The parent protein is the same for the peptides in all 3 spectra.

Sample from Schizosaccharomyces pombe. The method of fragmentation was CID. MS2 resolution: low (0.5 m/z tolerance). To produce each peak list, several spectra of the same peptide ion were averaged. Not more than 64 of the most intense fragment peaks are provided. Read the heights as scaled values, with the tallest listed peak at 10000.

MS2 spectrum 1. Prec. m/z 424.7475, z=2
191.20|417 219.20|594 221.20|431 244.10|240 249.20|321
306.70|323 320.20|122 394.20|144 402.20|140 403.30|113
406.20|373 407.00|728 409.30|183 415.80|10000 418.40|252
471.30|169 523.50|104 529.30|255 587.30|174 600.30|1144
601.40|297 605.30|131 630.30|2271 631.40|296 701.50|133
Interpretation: FATTALPK
Estimated confidence: 0.98
Annotated peaks:
- y2, 244.10
- y5, 529.30
- y6, 630.30
- b2, 219.20
- b6, 605.30
- y6-H2O(2+), 306.70
- a2, 191.20
- precursor-H2O(2+), 415.80
- y6 iso1, 631.40

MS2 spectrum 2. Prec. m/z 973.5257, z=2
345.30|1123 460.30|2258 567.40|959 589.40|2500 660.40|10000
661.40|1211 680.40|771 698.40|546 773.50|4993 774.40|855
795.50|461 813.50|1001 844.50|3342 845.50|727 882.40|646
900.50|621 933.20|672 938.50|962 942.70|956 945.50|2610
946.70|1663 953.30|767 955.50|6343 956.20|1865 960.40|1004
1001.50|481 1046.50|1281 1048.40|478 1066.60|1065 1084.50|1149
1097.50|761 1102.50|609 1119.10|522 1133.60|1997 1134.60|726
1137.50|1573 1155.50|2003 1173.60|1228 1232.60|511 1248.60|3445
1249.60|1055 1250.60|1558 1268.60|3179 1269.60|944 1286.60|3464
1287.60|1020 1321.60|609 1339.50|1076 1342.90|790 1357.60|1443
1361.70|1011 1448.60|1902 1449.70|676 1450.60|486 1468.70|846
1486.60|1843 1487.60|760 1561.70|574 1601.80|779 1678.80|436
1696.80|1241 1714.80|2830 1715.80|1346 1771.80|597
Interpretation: ASLLLSLDSTTAIAEDIGR
Estimated confidence: 0.99
Annotated peaks:
- y3, 345.30
- y4, 460.30
- y5, 589.40
- y6, 660.40
- y7, 773.50
- y8, 844.50
- y9, 945.50
- y10, 1046.50
- y11, 1133.60
- y12, 1248.60
- y13, 1361.70
- y14, 1448.60
- y15, 1561.70
- y18(2+), 938.50
- b7, 698.40
- b8, 813.50
- b9, 900.50
- b10, 1001.50
- b11, 1102.50
- b12, 1173.60
- b13, 1286.60
- b14, 1357.60
- b15, 1486.60
- b16, 1601.80
- b17, 1714.80
- b18, 1771.80
- b7-H2O, 680.40
- b8-H2O, 795.50
- b9-H2O, 882.40
- b11-H2O, 1084.50
- b12-H2O, 1155.50
- b13-H2O, 1268.60
- b15-H2O, 1468.70
- b17-H2O, 1696.80
- b6-H2O or y11(2+), 567.40
- y6 iso1, 661.40
- y7 iso1, 774.40
- y8 iso1, 845.50
- y11 iso1, 1134.60
- y12 iso1, 1249.60
- b13-H2O iso1, 1269.60
- b13 iso1, 1287.60
- y14 iso1, 1449.70
- b15 iso1, 1487.60
- b17 iso1, 1715.80

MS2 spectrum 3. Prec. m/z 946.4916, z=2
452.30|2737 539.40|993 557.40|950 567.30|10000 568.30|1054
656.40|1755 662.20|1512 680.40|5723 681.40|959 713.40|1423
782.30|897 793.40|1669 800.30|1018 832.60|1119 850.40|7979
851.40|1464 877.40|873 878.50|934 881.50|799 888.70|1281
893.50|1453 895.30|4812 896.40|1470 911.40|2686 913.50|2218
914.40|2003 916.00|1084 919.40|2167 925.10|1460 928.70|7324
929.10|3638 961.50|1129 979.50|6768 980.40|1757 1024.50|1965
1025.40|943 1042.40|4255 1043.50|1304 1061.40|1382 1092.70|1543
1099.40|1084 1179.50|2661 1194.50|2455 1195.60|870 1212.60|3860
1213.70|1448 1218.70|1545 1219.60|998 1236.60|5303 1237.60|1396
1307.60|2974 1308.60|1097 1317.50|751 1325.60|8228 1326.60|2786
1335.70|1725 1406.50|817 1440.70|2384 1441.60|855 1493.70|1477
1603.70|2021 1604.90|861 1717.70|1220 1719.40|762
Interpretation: DIAVSAVGSIEGLLDYNR
Estimated confidence: 0.99
Annotated peaks:
- y3, 452.30
- y4, 567.30
- y5, 680.40
- y6, 793.40
- y7, 850.40
- y8, 979.50
- y9, 1092.70
- y10, 1179.50
- y11, 1236.60
- y12, 1335.70
- y13, 1406.50
- y14, 1493.70
- b6, 557.40
- b7, 656.40
- b8, 713.40
- b9, 800.30
- b10, 913.50
- b11, 1042.40
- b12, 1099.40
- b13, 1212.60
- b14, 1325.60
- b15, 1440.70
- b16, 1603.70
- b17, 1717.70
- y5-H2O, 662.20
- y8-H2O, 961.50
- y12-H2O, 1317.50
- b6-H2O, 539.40
- b9-H2O, 782.30
- b11-H2O, 1024.50
- b13-H2O, 1194.50
- b14-H2O, 1307.60
- y4 iso1, 568.30
- y5 iso1, 681.40
- y7 iso1, 851.40
- y8 iso1, 980.40
- b11-H2O iso1, 1025.40
- b11 iso1, 1043.50
- b13-H2O iso1, 1195.60
- b13 iso1, 1213.70
- y11 iso1, 1237.60
- b14-H2O iso1, 1308.60
- b14 iso1, 1326.60
- b15 iso1, 1441.60

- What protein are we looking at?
  Probable mitochondrial-processing peptidase subunit beta (qcr1, Q9P7X1).

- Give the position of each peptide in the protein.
  FATTALPK (14-21), ASLLLSLDSTTAIAEDIGR (374-392), DIAVSAVGSIEGLLDYNR (430-447).

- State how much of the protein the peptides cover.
  Of the 457 residues in the protein, the peptides cover 45, or 10%.